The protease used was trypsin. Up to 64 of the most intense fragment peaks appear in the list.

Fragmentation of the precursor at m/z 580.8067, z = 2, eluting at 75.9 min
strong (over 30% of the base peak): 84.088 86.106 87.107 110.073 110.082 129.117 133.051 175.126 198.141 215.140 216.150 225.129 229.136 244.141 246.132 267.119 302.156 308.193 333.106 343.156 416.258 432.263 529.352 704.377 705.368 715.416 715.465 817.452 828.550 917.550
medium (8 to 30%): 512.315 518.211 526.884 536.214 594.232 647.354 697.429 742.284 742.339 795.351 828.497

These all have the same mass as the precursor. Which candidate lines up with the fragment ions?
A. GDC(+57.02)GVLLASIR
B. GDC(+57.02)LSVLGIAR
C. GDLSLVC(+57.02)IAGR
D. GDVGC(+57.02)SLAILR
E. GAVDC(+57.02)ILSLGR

B, namely GDC(+57.02)LSVLGIAR.

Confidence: secure, 99%
Fragment assignments:
* 175.126 = y(1)+
* 416.258 = y(4)+
* 529.352 = y(5)+
* 715.465 = y(7)+
* 828.550 = y(8)+
* 333.106 = b(3)+
* 229.136 = y(2)-NH3+
* 512.315 = y(5)-NH3+
* 697.429 = y(7)-H2O+
* 129.117 = R immonium